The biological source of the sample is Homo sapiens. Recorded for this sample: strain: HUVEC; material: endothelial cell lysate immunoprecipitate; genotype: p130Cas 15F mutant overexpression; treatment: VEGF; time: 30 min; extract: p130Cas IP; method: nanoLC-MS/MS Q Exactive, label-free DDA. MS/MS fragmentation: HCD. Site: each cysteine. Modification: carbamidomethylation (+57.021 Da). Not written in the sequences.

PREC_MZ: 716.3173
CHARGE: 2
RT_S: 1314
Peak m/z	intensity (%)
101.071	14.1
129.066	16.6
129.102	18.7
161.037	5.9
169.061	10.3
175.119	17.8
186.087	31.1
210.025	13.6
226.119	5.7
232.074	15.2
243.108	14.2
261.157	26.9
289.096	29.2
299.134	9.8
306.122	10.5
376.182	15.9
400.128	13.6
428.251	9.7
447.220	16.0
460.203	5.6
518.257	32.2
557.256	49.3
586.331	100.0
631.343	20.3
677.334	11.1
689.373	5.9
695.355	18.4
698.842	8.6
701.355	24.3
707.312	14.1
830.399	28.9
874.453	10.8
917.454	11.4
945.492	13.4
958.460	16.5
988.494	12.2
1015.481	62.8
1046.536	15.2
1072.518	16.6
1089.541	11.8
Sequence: ACGQGQEDPNSLR (prob. 99%)
Error: -0.6 ppm
Matched intensity: 50%
Cleavages seen: 8 of 12
From protein: Serine protease HTRA1 (HTRA1, Q92743)
Protein positions: 154-166
Precursor neutral mass: 1430.620 Da
What each peak is: immonium Q 101.071 | y1 175.119 | int GQ 186.087 | b2 232.074 | int GQG 243.108 | b3 289.096 | int PNS 299.134 | b4-NH3 400.128 | y5 586.331 | y6 701.355 | precursor-H2O^2 707.312 | y7 830.399 | y8 958.460 | y9 1015.481